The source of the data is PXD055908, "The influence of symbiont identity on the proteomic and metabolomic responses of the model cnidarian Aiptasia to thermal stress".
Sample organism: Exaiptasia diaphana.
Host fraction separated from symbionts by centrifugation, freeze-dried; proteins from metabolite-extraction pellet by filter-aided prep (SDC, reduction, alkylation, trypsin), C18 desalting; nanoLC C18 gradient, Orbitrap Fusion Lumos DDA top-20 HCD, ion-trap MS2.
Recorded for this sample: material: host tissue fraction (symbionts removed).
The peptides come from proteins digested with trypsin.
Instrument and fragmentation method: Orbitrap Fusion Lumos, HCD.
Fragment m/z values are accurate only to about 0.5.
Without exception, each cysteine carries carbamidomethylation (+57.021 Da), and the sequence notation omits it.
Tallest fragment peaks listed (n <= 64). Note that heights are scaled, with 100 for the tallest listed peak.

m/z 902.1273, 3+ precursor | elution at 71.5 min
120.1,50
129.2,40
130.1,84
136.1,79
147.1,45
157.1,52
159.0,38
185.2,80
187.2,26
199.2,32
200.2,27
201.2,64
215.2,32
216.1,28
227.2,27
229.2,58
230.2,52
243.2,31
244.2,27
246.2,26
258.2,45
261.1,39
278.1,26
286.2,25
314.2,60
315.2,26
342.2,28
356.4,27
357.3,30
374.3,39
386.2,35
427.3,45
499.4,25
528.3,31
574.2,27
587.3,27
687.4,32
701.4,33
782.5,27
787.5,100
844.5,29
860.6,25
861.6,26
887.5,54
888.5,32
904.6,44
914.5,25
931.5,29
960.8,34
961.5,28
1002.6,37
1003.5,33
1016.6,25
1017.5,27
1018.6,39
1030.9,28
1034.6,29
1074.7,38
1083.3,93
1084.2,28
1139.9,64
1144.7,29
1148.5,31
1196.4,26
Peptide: ALELLEDLSCSSLEKLNDEAEVVK, very strong, 99%
Calculated monoisotopic mass: 2703.3524 Da; Mass error: +2.8 ppm; Intensity explained: 29%; Source protein: T-complex protein 1 subunit theta (A0A913XV80); Residues: 139-162
Annotated peaks: y19^2+ 1083.3 | b2 185.2 | y20^2+ 1139.9 | b3 314.2 | a2 157.1 | y1 147.1 | b4 427.3 | y16^2+ 904.6 | y1-H2O 129.2 | y18^2+ 1018.6 | y17^2+ 960.8 | y10 or b10 1144.7 | y21^2+ 1196.4 | y2 246.2 | y9 1016.6 | a3 286.2